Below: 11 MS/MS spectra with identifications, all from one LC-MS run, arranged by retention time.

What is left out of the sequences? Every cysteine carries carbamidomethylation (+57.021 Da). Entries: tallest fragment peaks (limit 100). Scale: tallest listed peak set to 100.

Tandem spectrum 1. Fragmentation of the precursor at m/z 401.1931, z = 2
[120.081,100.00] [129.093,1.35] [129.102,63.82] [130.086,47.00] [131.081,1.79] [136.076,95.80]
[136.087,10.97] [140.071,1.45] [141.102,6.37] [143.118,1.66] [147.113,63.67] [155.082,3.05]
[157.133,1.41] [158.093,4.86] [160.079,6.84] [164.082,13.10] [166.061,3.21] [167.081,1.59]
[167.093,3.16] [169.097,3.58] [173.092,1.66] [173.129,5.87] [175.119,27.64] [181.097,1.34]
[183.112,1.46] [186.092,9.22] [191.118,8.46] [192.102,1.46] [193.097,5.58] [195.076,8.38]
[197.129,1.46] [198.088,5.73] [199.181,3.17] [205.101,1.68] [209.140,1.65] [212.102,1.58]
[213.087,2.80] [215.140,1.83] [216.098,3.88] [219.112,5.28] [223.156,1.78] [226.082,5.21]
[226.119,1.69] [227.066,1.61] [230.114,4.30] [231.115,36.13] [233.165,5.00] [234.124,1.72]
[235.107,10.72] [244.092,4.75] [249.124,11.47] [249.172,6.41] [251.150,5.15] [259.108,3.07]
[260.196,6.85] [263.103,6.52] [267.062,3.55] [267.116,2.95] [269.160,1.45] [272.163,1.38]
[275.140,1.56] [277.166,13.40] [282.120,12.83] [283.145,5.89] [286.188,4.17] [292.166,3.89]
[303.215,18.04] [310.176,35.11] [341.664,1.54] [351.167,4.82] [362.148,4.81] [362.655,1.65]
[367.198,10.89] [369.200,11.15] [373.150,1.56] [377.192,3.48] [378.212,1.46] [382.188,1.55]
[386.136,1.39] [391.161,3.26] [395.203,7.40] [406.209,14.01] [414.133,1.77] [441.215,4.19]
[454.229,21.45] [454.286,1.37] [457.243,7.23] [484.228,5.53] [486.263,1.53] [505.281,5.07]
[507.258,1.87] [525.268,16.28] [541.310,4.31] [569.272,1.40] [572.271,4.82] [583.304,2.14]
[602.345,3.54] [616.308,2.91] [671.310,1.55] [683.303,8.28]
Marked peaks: 147.113: y1 +K, 310.176: y2 +Y, 367.198: y3 +G, 454.229: y4 +S, 525.268: y5 +A, 129.102: y1-H2O, 130.086: y1-NH3, 292.166: y2-H2O, 507.258: y5-H2O, 259.108: b2-H2O, 249.124: a2, 191.118: internal FA-CO, 198.088: internal ASG-H2O, 216.098: internal ASG, 219.112: internal FA, 120.081: imm. F, 136.076: imm. Y
Candidates, best first: {"EFASGYK": "firm, 98%"}
Monoisotopic mass: 800.3705 Da
Error: +1.5 ppm

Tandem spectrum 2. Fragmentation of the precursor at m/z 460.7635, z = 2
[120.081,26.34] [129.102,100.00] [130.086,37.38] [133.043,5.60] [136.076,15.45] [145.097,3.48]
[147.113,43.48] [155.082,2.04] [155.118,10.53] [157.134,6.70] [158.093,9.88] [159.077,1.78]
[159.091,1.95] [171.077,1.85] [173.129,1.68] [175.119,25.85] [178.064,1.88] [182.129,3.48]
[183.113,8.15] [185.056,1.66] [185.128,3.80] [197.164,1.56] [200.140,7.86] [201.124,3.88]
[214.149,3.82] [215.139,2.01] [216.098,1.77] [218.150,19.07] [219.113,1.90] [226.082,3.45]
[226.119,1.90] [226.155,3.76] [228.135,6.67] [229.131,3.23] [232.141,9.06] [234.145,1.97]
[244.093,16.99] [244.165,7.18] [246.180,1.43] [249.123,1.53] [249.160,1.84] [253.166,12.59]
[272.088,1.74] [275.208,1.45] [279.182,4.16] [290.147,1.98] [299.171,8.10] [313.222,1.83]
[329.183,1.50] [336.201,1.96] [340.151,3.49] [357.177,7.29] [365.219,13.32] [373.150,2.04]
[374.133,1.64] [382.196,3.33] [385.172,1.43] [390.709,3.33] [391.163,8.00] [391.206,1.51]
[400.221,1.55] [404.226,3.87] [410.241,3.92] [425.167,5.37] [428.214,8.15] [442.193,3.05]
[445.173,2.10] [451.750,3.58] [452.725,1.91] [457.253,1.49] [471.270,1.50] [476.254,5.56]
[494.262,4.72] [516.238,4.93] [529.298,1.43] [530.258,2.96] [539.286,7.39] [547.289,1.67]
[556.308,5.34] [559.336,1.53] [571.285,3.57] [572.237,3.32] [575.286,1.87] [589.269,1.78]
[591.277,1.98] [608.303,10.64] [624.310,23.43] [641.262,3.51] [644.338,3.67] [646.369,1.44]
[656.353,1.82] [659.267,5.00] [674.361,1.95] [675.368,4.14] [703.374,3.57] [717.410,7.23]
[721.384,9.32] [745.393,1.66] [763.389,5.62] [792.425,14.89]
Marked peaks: 147.113: y1 +K, 218.150: y2 +A, 365.219: y3 +F, 494.262: y4 +E, 608.303: y5 +N, 721.384: y6 +L, 792.425: y7 +A, 200.140: b2 +KA, 313.222: b3 +L, 556.308: b5 +NE, 703.374: b6 +F, 129.102: y1-H2O, 130.086: y1-NH3, 201.124: y2-NH3, 476.254: y4-H2O, 591.277: y5-NH3, 182.129: b2-H2O, 183.113: b2-NH3, 410.241: b4-NH3, 539.286: b5-NH3, 299.171: internal ALN, 357.177: internal LNE, 373.150: internal NEF-H2O, 391.163: internal NEF, 428.214: internal ALNE, 120.081: imm. F
Candidates, best first: {"KALNEFAK": "firm, 99%"}
Monoisotopic mass: 919.5127 Da
Error: -0.3 ppm

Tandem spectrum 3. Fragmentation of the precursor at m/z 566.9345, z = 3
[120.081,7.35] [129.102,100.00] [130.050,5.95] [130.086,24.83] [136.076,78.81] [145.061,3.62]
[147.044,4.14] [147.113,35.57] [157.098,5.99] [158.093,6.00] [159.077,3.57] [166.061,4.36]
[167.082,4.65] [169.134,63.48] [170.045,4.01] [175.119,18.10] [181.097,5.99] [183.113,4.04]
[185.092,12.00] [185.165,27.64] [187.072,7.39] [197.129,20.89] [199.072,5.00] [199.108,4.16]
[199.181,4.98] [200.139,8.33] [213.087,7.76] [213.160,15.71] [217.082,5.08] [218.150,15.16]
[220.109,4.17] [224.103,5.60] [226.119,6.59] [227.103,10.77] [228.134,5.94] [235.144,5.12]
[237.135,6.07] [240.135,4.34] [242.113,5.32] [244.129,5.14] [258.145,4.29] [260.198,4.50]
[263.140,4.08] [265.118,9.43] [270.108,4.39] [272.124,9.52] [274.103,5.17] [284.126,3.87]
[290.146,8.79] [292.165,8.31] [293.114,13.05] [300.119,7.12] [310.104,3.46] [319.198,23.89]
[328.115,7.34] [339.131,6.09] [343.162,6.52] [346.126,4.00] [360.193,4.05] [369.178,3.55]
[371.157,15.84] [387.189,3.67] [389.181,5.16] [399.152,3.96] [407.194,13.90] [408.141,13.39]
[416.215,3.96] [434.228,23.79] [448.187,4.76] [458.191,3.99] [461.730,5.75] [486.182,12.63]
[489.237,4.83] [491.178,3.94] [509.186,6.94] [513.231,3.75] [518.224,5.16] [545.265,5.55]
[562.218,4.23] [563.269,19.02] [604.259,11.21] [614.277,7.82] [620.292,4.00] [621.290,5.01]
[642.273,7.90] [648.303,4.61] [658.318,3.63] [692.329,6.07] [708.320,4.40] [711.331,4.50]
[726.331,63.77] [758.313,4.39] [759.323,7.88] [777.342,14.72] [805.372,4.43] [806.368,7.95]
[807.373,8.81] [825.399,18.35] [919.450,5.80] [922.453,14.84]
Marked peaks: 147.113: y1 +K, 218.150: y2 +A, 319.198: y3 +T, 434.228: y4 +D, 563.269: y5 +E, 726.331: y6 +Y, 825.399: y7 +V, 922.453: y8 +P, 461.730: y8++, 292.165: b2 +YK, 407.194: b3 +D, 648.303: b6 +PSG, 777.342: b7 +E, 129.102: y1-H2O, 130.086: y1-NH3, 200.139: y2-H2O, 416.215: y4-H2O, 708.320: y6-H2O, 224.103: internal PSG-H2O, 242.113: internal PSG, 274.103: internal SGE, 284.126: internal GEP, 300.119: internal DPS, 328.115: internal EDT-H2O, 346.126: internal EDT, 360.193: internal PVY, 371.157: internal PSGE, 408.141: internal YED, 489.237: internal EPVY, 509.186: internal YEDT, 604.259: internal PVYED, 136.076: imm. Y
Candidates, best first: {"YKDPSGEPVYEDTAK": "firm, 99%"}
Monoisotopic mass: 1697.7784 Da
Error: +1.9 ppm

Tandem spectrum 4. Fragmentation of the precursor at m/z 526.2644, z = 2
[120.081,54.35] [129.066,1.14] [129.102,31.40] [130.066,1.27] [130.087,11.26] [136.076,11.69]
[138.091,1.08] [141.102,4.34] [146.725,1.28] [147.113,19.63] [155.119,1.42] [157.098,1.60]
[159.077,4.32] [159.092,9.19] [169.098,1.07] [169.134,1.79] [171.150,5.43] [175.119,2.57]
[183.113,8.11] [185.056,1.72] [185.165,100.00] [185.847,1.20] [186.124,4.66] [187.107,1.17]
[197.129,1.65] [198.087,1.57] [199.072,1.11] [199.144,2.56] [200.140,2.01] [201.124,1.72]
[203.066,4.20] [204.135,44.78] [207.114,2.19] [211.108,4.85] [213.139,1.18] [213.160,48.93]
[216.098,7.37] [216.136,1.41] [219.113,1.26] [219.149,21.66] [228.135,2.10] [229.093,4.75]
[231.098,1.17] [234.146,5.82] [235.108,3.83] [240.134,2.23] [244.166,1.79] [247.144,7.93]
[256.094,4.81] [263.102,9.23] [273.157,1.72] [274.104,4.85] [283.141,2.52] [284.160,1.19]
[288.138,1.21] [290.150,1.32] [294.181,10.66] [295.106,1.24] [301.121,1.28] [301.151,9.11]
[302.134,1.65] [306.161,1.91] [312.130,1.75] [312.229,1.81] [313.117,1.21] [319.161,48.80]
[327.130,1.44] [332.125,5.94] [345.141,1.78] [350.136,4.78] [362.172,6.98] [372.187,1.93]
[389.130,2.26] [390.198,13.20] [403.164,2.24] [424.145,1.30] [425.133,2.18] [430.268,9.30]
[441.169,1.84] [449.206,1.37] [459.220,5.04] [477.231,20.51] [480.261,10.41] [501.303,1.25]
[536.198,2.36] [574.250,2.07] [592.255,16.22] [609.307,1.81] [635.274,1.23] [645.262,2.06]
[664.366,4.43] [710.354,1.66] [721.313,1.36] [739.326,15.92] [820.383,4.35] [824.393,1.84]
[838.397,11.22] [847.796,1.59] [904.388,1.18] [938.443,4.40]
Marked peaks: 147.113: y1 +K, 294.181: y2 +F, 480.261: y3 +W, 609.307: y4 +E, 710.354: y5 +T, 824.393: y6 +N, 938.443: y7 +N, 228.135: b2 +IN, 129.102: y1-H2O, 130.087: y1-NH3, 211.108: b2-NH3, 200.140: a2, 120.081: imm. F, 159.092: imm. W
Candidates, best first: {"INNTEWFK": "firm, 99%"}
Monoisotopic mass: 1050.5134 Da
Error: +0.8 ppm
Likely interfering peptide: AAFVYAPVSK (2+), giving 234.146: y2, 290.150: b3, 430.268: y4, 501.303: y5, 664.366: y6

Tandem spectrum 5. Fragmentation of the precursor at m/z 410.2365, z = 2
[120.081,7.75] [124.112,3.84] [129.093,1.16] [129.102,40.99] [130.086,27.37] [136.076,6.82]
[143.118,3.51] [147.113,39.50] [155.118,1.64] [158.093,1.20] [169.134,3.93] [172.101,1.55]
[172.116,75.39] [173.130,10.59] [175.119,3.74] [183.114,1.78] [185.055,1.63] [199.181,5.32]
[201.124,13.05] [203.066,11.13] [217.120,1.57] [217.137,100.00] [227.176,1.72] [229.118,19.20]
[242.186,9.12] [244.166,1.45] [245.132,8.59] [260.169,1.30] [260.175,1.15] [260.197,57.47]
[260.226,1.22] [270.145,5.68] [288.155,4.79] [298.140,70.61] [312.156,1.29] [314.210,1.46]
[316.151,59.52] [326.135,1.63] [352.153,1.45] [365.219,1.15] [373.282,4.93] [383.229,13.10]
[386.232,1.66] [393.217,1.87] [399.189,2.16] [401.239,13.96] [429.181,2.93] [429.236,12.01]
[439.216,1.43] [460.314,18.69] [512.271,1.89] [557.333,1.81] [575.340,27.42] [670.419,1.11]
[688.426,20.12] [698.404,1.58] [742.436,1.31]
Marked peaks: 147.113: y1 +K, 260.197: y2 +I, 373.282: y3 +I, 460.314: y4 +S, 575.340: y5 +D, 688.426: y6 +L, 245.132: b2 +ML, 129.102: y1-H2O, 130.086: y1-NH3, 242.186: y2-H2O, 557.333: y5-H2O, 670.419: y6-H2O, 429.181: b4-H2O, 217.137: a2, 173.130: internal SI-CO, 183.114: internal SI-H2O, 185.055: internal DS-H2O, 199.181: internal II-CO, 201.124: internal SI, 203.066: internal DS, 227.176: internal II, 229.118: internal LD, 298.140: internal LDS-H2O, 314.210: internal SII, 316.151: internal LDS, 429.236: internal LDSI
Candidates, best first: {"MLDSIIK": "firm, 99%"}
Monoisotopic mass: 818.4572 Da
Error: +1.5 ppm

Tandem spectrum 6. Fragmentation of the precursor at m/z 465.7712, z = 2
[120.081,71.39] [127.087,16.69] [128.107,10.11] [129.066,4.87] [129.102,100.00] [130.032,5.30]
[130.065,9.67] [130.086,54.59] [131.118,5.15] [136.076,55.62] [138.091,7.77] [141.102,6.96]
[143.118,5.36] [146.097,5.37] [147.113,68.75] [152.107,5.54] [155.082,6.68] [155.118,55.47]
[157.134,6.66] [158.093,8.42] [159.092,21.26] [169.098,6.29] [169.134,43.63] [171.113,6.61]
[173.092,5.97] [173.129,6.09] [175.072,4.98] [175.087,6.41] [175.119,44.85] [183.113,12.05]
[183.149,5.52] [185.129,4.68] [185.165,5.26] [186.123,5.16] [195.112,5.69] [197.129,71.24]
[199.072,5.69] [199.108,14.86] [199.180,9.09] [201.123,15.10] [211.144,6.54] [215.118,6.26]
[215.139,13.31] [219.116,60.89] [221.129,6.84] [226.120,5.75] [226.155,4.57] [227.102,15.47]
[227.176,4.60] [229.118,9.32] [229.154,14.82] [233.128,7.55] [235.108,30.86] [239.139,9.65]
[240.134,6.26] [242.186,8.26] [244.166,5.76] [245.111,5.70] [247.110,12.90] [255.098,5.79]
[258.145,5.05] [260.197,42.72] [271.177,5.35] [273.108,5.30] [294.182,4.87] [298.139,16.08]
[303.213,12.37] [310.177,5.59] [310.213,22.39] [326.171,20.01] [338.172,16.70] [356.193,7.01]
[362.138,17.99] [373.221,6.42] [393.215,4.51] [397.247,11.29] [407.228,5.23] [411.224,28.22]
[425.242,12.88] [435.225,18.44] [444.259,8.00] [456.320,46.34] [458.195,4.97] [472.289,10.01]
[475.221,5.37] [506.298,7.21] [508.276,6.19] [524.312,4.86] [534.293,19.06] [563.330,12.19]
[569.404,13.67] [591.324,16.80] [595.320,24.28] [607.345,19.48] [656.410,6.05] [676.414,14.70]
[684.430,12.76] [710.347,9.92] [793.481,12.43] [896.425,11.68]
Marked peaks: 147.113: y1 +K, 260.197: y2 +I, 456.320: y4 +PV, 569.404: y5 +L, 684.430: y6 +D, 247.110: b2 +M(+15.99)V, 362.138: b3 +D, 475.221: b4 +L, 129.102: y1-H2O, 130.086: y1-NH3, 242.186: y2-H2O, 183.113: b2-CH4SO, 298.139: b3-CH4SO, 411.224: b4-CH4SO, 508.276: b5-CH4SO, 607.345: b6-CH4SO, 219.116: a2, 310.213: internal LPV, 326.171: internal DLP, 425.242: internal VDLP
Candidates, best first: {"M(+15.99)VDLPVIK": "firm, 99%"}
Monoisotopic mass: 929.5256 Da
Error: +2.4 ppm

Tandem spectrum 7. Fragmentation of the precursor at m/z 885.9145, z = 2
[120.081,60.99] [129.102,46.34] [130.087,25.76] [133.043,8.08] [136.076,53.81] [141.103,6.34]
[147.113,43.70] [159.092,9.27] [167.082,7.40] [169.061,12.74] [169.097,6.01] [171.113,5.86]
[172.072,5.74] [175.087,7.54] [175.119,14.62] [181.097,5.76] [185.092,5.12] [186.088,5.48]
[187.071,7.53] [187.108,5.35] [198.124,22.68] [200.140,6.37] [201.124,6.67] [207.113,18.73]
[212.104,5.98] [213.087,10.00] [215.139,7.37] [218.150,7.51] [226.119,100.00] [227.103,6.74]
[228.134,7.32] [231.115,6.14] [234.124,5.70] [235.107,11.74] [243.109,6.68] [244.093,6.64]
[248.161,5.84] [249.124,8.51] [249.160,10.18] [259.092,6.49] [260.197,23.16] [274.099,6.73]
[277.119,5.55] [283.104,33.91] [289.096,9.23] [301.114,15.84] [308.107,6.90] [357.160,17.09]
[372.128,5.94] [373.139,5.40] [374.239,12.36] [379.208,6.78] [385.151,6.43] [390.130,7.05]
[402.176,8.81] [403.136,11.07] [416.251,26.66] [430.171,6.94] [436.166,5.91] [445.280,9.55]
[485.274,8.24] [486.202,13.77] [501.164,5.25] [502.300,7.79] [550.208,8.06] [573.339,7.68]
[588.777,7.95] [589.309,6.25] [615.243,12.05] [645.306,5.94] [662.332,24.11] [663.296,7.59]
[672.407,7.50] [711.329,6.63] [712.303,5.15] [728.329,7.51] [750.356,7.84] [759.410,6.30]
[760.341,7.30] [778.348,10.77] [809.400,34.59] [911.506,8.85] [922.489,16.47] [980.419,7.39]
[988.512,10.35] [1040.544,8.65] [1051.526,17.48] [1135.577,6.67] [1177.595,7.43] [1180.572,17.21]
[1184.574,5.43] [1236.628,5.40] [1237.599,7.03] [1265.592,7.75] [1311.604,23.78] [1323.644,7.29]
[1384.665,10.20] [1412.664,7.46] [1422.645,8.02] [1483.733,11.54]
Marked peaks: 147.113: y1 +K, 260.197: y2 +I, 374.239: y3 +N, 502.300: y4 +Q, 662.332: y5 +C, 809.400: y6 +F, 922.489: y7 +I, 1051.526: y8 +E, 1180.572: y9 +E, 1311.604: y10 +M, 235.107: b2 +YA, 129.102: y1-H2O, 130.087: y1-NH3, 485.274: y4-NH3, 645.306: y5-NH3, 1422.645: y11-NH3, 711.329: y11-H2O++, 760.341: y12-NH3++, 207.113: a2, 357.160: internal PQM, 390.130: internal MEE, 436.166: internal FCQ, 486.202: internal PQME, 550.208: internal FCQN, 615.243: internal PQMEE, 728.329: internal PQMEEI, 120.081: imm. F, 133.043: imm. C(cam), 136.076: imm. Y
Candidates, best first: {"YAPQMEEIFCQNIK": "firm, 99%"}
Monoisotopic mass: 1769.8117 Da
Error: +1.6 ppm

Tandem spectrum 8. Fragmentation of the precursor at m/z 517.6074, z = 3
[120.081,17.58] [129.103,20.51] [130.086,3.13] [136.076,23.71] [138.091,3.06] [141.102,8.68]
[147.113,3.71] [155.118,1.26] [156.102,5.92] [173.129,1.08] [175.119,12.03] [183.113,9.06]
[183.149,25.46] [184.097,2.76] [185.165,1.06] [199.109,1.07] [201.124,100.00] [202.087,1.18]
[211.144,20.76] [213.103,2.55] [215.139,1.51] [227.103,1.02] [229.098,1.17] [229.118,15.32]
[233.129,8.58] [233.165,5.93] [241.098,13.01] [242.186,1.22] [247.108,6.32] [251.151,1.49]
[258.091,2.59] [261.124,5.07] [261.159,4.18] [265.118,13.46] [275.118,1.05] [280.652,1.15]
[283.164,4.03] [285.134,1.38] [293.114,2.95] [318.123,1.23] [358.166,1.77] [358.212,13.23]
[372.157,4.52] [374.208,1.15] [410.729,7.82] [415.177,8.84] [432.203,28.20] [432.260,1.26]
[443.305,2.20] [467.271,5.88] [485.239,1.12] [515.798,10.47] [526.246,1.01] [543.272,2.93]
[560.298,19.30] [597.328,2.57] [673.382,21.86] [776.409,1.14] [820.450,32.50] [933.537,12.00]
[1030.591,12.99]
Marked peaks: 175.119: y1 +R, 432.203: y3 +PC, 560.298: y4 +K, 280.652: y4++, 673.382: y5 +I, 820.450: y6 +F, 410.729: y6++, 933.537: y7 +L, 467.271: y7++, 1030.591: y8 +P, 515.798: y8++, 597.328: y9++ +Y, 229.118: b2 +DL, 318.123: y2-NH3, 415.177: y3-NH3, 543.272: y4-NH3, 201.124: a2, 183.149: internal PL-CO, 211.144: internal PL, 233.129: internal YP-CO, 233.165: internal LF-CO, 242.186: internal IK, 258.091: internal PC, 261.124: internal YP, 261.159: internal LF, 265.118: internal EY-CO, 293.114: internal EY, 358.212: internal PLF, 374.208: internal YPL, 120.081: imm. F, 136.076: imm. Y
Candidates, best first: {"DLEYPLFIKPCR": "firm, 99%"}
Monoisotopic mass: 1549.7963 Da
Error: +2.6 ppm

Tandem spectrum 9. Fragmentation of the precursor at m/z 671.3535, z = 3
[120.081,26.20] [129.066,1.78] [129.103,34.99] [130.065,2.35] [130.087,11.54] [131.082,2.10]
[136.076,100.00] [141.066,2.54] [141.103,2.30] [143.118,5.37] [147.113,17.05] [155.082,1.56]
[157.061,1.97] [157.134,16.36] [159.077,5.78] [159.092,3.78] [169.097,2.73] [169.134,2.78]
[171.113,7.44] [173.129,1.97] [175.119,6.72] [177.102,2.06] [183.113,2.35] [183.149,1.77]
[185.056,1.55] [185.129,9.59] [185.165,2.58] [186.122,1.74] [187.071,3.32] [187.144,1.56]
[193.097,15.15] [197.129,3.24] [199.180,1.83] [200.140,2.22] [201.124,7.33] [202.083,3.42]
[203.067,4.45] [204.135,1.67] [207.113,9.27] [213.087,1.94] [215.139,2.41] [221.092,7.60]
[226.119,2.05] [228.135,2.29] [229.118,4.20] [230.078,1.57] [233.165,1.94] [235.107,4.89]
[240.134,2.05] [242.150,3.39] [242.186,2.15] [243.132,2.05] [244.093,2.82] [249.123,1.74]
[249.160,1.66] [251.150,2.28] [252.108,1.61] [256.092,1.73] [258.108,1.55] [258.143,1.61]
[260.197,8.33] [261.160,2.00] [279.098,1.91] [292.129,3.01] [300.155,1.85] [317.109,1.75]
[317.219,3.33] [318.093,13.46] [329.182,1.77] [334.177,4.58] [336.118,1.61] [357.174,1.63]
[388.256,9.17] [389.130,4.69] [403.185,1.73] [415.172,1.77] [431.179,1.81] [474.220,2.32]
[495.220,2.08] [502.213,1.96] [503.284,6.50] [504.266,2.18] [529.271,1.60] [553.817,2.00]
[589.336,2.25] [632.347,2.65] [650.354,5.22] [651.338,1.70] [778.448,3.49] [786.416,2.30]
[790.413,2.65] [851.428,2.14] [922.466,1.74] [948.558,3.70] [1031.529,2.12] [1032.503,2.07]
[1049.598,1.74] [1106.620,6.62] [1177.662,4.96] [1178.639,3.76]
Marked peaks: 147.113: y1 +K, 260.197: y2 +L, 317.219: y3 +G, 388.256: y4 +A, 503.284: y5 +D, 650.354: y6 +F, 778.448: y7 +K, 948.558: y9 +GL, 1049.598: y10 +T, 1106.620: y11 +G, 553.817: y11++, 1177.662: y12 +A, 589.336: y12++, 171.113: b2 +LG, 334.177: b3 +Y, 129.103: y1-H2O, 130.087: y1-NH3, 242.186: y2-H2O, 632.347: y6-H2O, 143.118: a2, 129.066: internal AG, 131.082: internal AS-CO, 141.066: internal AS-H2O, 157.134: internal LA-CO, 159.077: internal AS, 185.056: internal SD-H2O, 185.129: internal LA, 187.071: internal DA, 193.097: internal GY-CO, 201.124: internal DL-CO, 203.067: internal SD, 207.113: internal YA-CO, 221.092: internal GY, 229.118: internal DL, 235.107: internal YA, 242.150: internal LAG, 244.093: internal DAG, 292.129: internal GYA, 300.155: internal DLA, 318.093: internal SDD, 329.182: internal GTGL, 389.130: internal ASDD, 431.179: internal SDDL, 120.081: imm. F, 136.076: imm. Y
Candidates, best first: {"LGYASDDLAGTGLKFDAGLK": "firm, 99%"}
Monoisotopic mass: 2011.0262 Da
Error: +6.2 ppm

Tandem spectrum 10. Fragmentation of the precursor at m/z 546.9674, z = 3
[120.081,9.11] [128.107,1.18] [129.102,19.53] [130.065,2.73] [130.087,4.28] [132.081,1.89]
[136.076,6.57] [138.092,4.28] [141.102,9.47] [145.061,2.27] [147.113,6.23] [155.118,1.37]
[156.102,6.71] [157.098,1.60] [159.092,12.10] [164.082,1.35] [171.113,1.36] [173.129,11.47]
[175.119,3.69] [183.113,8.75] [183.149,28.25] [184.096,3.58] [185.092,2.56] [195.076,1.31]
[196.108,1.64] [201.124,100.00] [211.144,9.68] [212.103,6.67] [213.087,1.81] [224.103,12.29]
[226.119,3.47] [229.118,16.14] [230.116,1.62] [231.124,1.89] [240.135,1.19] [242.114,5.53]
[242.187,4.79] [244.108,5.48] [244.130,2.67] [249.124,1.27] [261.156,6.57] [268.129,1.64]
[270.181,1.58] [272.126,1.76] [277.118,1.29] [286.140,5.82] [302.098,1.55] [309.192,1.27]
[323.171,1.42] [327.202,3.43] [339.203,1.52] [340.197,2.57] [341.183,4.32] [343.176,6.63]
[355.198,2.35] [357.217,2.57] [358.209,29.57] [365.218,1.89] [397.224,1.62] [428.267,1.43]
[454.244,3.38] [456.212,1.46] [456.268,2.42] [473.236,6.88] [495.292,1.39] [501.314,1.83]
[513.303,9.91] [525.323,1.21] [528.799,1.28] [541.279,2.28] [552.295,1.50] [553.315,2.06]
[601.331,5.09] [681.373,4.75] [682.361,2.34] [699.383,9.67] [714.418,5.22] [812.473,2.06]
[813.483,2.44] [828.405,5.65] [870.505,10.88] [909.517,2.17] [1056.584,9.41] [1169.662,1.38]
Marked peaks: 147.113: y1 +K, 261.156: y2 +N, 358.209: y3 +P, 473.236: y4 +D, 601.331: y5 +K, 714.418: y6 +L, 813.483: y7 +V, 870.505: y8 +G, 1056.584: y9 +W, 528.799: y9++, 1169.662: y10 +I, 229.118: b2 +DL, 286.140: b3 +G, 129.102: y1-H2O, 130.087: y1-NH3, 244.130: y2-NH3, 340.197: y3-H2O, 341.183: y3-NH3, 456.212: y4-NH3, 268.129: b3-H2O, 201.124: a2, 145.061: internal GS, 157.098: internal GV, 171.113: internal LG, 183.149: internal PI-CO, 185.092: internal SP, 211.144: internal PI, 212.103: internal PN, 213.087: internal DP, 224.103: internal GSP-H2O, 242.114: internal GSP, 242.187: internal LK, 244.108: internal WG, 270.181: internal GVL, 343.176: internal WGV, 355.198: internal LGSP, 357.217: internal LKD, 397.224: internal PIW, 454.244: internal PIWG, 553.315: internal PIWGV, 159.092: imm. W
Candidates, best first: {"DLGSPIWGVLKDPNK": "firm, 99%"}
Monoisotopic mass: 1637.8777 Da
Error: +1.6 ppm

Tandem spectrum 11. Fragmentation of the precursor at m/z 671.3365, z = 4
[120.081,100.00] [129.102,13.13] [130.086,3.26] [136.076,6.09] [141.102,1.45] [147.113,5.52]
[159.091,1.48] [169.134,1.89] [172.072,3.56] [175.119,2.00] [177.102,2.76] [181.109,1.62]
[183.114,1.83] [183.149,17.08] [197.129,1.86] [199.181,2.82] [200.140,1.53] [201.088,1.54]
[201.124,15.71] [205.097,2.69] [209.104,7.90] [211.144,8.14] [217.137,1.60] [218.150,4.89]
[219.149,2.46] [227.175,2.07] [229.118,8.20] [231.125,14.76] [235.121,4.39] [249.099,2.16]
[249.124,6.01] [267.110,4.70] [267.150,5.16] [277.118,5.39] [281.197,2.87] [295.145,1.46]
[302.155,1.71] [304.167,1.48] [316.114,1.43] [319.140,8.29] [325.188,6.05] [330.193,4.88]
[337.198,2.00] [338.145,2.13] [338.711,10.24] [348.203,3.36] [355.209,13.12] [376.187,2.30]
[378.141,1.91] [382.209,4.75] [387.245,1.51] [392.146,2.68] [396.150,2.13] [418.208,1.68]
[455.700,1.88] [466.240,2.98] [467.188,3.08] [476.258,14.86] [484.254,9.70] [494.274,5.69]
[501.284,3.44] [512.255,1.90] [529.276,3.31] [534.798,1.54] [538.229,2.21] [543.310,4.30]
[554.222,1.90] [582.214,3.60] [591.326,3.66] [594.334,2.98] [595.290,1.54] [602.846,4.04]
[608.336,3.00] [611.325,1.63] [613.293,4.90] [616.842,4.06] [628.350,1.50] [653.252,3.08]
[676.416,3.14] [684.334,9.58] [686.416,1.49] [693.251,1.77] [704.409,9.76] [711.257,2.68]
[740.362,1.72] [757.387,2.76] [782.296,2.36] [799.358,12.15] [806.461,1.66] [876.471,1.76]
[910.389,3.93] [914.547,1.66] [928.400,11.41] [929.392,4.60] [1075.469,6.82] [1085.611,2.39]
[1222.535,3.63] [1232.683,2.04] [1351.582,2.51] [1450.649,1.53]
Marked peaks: 147.113: y1 +K, 218.150: y2 +A, 355.209: y3 +H, 484.254: y4 +E, 613.293: y5 +E, 684.334: y6 +A, 799.358: y7 +D, 928.400: y8 +E, 1075.469: y9 +F, 1222.535: y10 +F, 1351.582: y11 +E, 1450.649: y12 +V, 229.118: b2 +DL, 494.274: b4 +KH, 591.326: b5 +P, 704.409: b6 +L, 914.547: b8 +PL, 1085.611: b10 +NG, 543.310: b10++, 1232.683: b11 +F, 616.842: b11++, 129.102: y1-H2O, 130.086: y1-NH3, 200.140: y2-H2O, 337.198: y3-H2O, 466.240: y4-H2O, 910.389: y8-H2O, 455.700: y8-H2O++, 476.258: b4-H2O, 534.798: b10-NH3++, 608.336: b11-NH3++, 201.124: a2, 676.416: a6, 172.072: internal NG, 177.102: internal GF-CO, 181.109: internal HA-CO, 183.149: internal PL-CO, 201.088: internal AE, 205.097: internal GF, 209.104: internal HA, 211.144: internal PL, 235.121: internal HP, 249.099: internal EH-H2O, 249.124: internal EF-CO, 267.110: internal EH, 267.150: internal FF-CO, 277.118: internal EF, 295.145: internal FF, 304.167: internal GFV, 316.114: internal EDA, 319.140: internal NGF, 325.188: internal PLN, 338.145: internal EHA, 348.203: internal HPL, 376.187: internal FVE, 378.141: internal EEH-H2O, 382.209: internal PLNG, 392.146: internal FED, 396.150: internal EEH, 418.208: internal NGFV, 467.188: internal AEEH, 529.276: internal PLNGF, 628.350: internal PLNGFV, 120.081: imm. F
Candidates, best first: {"DLKHPLPLNGFVEFFEDAEEHAK": "firm, 99%"}
Monoisotopic mass: 2681.3126 Da
Error: +1.6 ppm

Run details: Sample from Treponema denticola ATCC 35405. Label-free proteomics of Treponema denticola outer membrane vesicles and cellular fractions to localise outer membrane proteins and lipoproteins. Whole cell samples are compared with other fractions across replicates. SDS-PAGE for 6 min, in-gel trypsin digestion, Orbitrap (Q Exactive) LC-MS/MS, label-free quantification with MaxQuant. Sample details: strain: ATCC 35405. Digestion was done with trypsin. Fragmentation: HCD; instrument: Q Exactive.